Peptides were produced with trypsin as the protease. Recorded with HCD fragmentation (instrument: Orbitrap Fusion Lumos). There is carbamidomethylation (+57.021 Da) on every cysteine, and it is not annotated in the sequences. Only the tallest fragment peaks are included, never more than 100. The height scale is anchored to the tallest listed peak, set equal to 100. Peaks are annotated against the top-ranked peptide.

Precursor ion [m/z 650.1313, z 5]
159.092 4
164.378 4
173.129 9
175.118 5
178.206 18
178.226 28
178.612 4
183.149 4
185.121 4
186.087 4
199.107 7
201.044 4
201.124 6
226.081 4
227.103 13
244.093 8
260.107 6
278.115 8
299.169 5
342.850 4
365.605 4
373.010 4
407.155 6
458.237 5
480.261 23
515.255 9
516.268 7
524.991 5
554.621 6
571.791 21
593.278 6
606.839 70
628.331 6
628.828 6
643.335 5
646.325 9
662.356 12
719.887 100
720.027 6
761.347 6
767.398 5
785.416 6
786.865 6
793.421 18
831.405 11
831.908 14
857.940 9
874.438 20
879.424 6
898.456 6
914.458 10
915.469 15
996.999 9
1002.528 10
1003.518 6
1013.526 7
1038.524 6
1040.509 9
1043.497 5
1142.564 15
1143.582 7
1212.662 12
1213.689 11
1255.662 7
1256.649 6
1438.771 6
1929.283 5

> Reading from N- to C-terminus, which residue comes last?
R (arginine).

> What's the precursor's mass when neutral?
The m/z less the proton mass (1.00728), all multiplied by 5, is 3245.620 Da.

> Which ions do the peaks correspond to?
{"175.12": "y1", "186.09": "b2", "199.11": "int(PE-CO)", "226.08": "int(NE-H2O)", "227.10": "int(PE)", "244.09": "int(NE)", "278.12": "int(YN)", "299.17": "b3", "407.16": "int(YNE)", "480.26": "y11+++", "571.79": "b10++", "606.84": "y9++", "628.33": "b11++", "628.83": "b11++ M+1", "646.33": "y4", "662.36": "y10-H2O++", "719.89": "y11++", "761.35": "y5", "767.40": "b7-H2O", "785.42": "b7", "793.42": "y12++", "831.41": "b14++", "831.91": "b14++ M+1", "857.94": "y13++", "874.44": "y6", "914.46": "b8", "1002.53": "y7", "1013.53": "b9", "1142.56": "b10", "1212.66": "y9", "1255.66": "b11", "1438.77": "y11"}

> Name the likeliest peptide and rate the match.
NALKQETEVELYNEFPEPIKLDK(+114.04)NDR
Confidence in the match: 0.99

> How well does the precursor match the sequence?
Against the calculated m/z of 650.1314, the error is -0.1 ppm.

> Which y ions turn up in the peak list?
y1, y4, y5, y6, y7, y9, y11, y12 and y13.

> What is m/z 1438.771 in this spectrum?
At m/z 1438.771 the ion is y11, which denotes the last 11 residues (PEPIKLDKNDR), charge 1+.